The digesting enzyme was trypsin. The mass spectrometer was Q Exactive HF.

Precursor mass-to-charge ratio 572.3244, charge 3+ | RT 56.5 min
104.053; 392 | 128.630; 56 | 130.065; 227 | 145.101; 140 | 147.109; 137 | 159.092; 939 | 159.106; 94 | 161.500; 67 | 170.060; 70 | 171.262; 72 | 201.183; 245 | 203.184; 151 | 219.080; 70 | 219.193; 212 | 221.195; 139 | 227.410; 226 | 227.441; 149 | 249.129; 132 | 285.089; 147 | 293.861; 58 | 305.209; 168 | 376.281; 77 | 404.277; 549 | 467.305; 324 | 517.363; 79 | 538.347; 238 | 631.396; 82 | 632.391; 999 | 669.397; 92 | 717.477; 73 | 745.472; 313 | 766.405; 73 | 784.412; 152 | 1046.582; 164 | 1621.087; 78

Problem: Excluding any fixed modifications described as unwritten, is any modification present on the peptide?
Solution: Yes. Present: an iTRAQ 8-plex tag on the N-terminus, oxidation on M7 and an iTRAQ 8-plex tag on K9.

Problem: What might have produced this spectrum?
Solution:
  [iTRAQ8plex]-VLDLWDM[Oxidation]AK[iTRAQ8plex], almost certain, 99%

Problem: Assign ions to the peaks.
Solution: 104.053 -> imm M | 159.092 -> imm W | 219.080 -> int M[Oxidation]A | 376.281 -> a1 | 404.277 -> b1 | 517.363 -> b2 | 632.391 -> b3 | 669.397 -> y3 | 717.477 -> a4 | 745.472 -> b4 | 766.405 -> y4-H2O | 784.412 -> y4 | 1046.582 -> b6

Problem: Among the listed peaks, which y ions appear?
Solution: y3 and y4.

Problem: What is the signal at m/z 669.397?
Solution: m/z 669.397 is y3: the last 3 residues (MAK), charge 1+.